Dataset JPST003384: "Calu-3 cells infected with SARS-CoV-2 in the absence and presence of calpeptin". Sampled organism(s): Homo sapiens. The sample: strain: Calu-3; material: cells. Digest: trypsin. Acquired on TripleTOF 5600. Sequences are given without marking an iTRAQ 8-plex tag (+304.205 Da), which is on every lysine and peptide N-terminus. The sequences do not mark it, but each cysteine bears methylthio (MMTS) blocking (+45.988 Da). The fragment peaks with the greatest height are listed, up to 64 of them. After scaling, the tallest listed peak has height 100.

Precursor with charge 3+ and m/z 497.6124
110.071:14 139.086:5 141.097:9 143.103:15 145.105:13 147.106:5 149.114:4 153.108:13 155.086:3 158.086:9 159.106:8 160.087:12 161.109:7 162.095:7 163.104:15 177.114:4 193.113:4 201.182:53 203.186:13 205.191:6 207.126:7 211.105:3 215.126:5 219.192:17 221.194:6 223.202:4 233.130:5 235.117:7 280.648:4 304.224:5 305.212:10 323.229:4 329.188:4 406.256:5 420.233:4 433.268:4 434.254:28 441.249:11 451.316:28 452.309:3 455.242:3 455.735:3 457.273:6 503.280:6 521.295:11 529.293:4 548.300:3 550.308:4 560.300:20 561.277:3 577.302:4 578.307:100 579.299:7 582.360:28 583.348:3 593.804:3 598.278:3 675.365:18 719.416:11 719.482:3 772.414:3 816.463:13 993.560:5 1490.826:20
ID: ESGPPHMK
Posterior probability: 99%
Chemical formula: C51[13C]14H107N17[15N]2O18S
Calculated mass: 1489.8173 Da
Error: -1.3 ppm
Intensity explained: 52%
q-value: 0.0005
Order not shown by the fragments: none
Fragment assignments: 578.307 (b3) | 451.316 (y1) | 582.360 (y2) | 434.254 (b1) | 560.300 (b3-H2O) | 1490.826 (precursor) | 675.365 (b4) | 110.071 (immonium H) | 816.463 (y4) | 719.416 (y3) | 521.295 (b2) | 305.212 (tag ion) | 235.117 (internal PH) | 207.126 (internal PH-CO) | 503.280 (b2-H2O) | 457.273 (y5^2+) | 406.256 (a1) | 529.293 (y7^2+) | 550.308 (a3) | 772.414 (b5) | 455.242 (b6^2+)